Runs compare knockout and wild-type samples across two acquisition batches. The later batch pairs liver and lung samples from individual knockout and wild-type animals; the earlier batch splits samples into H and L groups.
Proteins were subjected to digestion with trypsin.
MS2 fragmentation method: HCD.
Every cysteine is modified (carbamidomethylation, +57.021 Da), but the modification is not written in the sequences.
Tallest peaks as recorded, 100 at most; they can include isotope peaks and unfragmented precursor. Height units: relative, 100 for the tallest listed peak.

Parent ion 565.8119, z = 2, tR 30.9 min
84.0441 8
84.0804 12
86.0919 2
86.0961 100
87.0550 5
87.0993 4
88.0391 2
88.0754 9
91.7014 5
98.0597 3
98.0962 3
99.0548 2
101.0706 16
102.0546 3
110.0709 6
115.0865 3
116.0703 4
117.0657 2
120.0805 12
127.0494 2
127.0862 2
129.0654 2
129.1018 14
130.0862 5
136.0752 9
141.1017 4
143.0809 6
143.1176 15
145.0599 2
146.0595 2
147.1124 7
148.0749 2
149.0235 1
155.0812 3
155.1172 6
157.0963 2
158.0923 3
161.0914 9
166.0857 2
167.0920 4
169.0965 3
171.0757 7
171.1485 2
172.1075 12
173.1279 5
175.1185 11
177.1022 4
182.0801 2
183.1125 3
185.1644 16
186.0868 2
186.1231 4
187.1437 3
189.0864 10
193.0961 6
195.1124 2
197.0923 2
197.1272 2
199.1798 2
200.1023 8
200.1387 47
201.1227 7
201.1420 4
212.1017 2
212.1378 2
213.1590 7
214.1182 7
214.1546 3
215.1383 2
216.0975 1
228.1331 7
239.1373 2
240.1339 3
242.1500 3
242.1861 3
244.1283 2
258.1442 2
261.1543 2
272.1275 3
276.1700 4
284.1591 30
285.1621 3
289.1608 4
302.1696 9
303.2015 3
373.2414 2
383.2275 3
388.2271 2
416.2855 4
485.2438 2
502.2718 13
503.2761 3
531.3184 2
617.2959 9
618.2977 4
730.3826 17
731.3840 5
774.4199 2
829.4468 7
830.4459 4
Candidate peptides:
* TSLVLDNVNR (confidence 0.99)
Chemical formula: C47H83N15O17
Mass error: +0.1 ppm
Share of listed intensity explained: 41%
Bond coverage: 8 of 9
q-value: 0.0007
Precursor neutral mass: 1129.609 Da
Termini: one end was not made by the enzyme
Residues whose order the peaks leave open: T1-S2
What each peak is: 86.0961 (immonium L/I), 87.0550 (immonium N), 87.0993 (immonium L/I 13C), 88.0391 (immonium D), 158.0923 (y1-NH3), 161.0914 (a2), 171.0757 (b2-H2O), 175.1185 (y1), 189.0864 (b2), 284.1591 (b3-H2O), 285.1621 (b3-H2O 13C), 289.1608 (y2), 302.1696 (b3), 383.2275 (b4-H2O), 388.2271 (y3), 485.2438 (y4-NH3), 502.2718 (y4), 503.2761 (y4 13C), 617.2959 (y5), 618.2977 (y5 13C), 730.3826 (y6), 731.3840 (y6 13C), 829.4468 (y7), 830.4459 (y7 13C)